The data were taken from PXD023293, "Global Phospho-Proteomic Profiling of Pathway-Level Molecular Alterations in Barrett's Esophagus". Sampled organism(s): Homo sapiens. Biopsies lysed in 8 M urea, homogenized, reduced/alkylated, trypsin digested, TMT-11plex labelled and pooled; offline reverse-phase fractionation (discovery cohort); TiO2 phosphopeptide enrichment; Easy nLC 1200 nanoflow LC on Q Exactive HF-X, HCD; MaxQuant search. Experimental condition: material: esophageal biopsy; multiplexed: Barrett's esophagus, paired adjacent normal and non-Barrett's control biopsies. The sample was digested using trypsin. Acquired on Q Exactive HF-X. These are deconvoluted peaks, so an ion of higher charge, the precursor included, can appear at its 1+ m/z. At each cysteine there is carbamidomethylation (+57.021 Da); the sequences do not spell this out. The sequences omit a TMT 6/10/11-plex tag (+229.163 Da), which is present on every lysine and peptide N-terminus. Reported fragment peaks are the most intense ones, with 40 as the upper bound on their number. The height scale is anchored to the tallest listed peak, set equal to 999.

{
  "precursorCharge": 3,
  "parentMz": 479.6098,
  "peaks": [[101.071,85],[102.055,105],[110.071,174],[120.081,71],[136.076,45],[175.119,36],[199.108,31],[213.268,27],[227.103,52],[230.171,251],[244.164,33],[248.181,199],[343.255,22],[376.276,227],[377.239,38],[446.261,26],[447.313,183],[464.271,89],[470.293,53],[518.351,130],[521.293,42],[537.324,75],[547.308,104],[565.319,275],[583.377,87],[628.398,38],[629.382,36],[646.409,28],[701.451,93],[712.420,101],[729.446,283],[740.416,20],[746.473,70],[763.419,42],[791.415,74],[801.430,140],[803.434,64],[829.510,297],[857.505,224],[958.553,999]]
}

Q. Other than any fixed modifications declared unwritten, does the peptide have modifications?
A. None to report.

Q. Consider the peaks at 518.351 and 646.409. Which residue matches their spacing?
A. The gap is 128.058, which matches glutamine (Q), residue mass 128.059.

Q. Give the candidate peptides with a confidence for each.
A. FSTPEQAAK
Confidence: high, 99%

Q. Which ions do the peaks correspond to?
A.
101.071 Imm-Q
102.055 Imm-E
120.081 Imm-F
230.171 tag ion
376.276 y1
377.239 b1
446.261 b2-H2O
447.313 y2
464.271 b2
518.351 y3
537.324 a3
547.308 b3-H2O
565.319 b3
628.398 y4-H2O
629.382 y4-NH3
646.409 y4
763.419 a5
791.415 b5

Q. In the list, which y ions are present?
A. y1, y2, y3 and y4.

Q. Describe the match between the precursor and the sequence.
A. Theoretical m/z = 479.6098, thus error = -0.1 ppm.

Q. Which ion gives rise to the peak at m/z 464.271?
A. That peak, m/z 464.271, is b2: the first 2 residues (FS), charge 1+.